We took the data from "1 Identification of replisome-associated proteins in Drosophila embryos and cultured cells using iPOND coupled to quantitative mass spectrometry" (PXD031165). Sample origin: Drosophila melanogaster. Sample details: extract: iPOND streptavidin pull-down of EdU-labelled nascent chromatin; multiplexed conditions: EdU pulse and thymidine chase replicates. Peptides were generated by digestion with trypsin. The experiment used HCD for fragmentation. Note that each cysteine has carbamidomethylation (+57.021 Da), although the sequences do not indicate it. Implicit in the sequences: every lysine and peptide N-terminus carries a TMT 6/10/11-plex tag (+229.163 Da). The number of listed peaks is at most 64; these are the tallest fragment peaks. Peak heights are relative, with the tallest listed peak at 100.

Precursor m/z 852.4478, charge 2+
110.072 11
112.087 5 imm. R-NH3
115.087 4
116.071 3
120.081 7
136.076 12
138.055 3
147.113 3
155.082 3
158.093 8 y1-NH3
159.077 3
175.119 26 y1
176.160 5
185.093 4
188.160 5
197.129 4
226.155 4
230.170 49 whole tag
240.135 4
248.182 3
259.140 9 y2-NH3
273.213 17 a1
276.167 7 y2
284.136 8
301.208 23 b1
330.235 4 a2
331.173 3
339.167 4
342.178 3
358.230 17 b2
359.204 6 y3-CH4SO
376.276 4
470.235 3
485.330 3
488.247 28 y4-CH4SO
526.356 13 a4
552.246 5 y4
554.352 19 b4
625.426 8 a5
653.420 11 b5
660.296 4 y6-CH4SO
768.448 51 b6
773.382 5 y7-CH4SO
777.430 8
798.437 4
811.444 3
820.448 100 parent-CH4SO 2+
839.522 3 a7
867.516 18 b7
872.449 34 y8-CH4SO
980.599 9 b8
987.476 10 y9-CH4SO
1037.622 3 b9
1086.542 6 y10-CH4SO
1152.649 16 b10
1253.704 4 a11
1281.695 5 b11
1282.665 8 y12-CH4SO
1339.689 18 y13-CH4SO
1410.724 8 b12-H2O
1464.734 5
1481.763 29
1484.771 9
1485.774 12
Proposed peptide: AGPVVDVLGDEM[Oxidation]TR [0.99]
Molecular formula: C69[13C]4H123N18[15N]O25S | Precursor mass error: +2.8 ppm | Matched intensity: 76% | Cleavages seen: 12 of 13 | Measured neutral mass: 1702.881 Da | Residues the ladder does not order: P3-V4